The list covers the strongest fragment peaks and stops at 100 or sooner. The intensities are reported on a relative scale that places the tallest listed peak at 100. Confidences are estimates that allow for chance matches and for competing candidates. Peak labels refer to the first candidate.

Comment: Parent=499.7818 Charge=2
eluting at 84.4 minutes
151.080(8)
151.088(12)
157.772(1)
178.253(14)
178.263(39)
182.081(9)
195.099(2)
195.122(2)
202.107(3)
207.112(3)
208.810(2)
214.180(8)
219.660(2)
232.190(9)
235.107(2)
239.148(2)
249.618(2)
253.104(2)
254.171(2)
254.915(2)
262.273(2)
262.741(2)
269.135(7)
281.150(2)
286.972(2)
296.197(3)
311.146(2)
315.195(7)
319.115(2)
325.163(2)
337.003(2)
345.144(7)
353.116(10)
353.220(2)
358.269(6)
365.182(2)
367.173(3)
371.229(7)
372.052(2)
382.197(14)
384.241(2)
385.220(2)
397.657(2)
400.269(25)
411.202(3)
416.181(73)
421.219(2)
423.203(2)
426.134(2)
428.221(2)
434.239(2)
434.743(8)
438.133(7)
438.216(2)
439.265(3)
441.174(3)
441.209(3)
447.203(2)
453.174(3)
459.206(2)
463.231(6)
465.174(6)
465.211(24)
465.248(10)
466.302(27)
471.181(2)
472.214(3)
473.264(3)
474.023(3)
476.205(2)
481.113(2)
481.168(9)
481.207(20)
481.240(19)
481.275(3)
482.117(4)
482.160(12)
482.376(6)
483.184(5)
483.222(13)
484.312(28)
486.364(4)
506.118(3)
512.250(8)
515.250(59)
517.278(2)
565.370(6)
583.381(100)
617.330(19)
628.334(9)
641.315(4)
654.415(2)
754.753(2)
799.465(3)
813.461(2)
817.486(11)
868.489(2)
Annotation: y1 +Y 182.081, y2 +Y 345.144, y3 +A 416.181, y4 +V 515.250, y5 +L 628.334, b4 371.229, b5 +L 484.312, b6 +V 583.381, b7 +A 654.415, b8 +Y 817.486, b4-H2O 353.220, b5-H2O 466.302, b6-H2O 565.370, b8-H2O 799.465, internal-AY-CO 207.112, internal-AY 235.107
Ranking:
1. SVLALVAYY | almost certain
PTMs: none; Formula: C49H75N9O13; Theoretical neutral mass: 997.5484 Da; Error: +0.6 ppm; Matched intensity: 43%; Protein's organism: Homo sapiens

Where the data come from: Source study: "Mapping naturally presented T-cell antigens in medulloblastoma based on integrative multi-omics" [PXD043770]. Material from Homo sapiens was analysed. Experimental condition: material: brain tumor tissue; clinical group: medulloblastoma; extract: HLA class I immunoprecipitation (W6/32). Digestion protocol: none (no protease). Setup: Orbitrap Fusion Lumos, CID.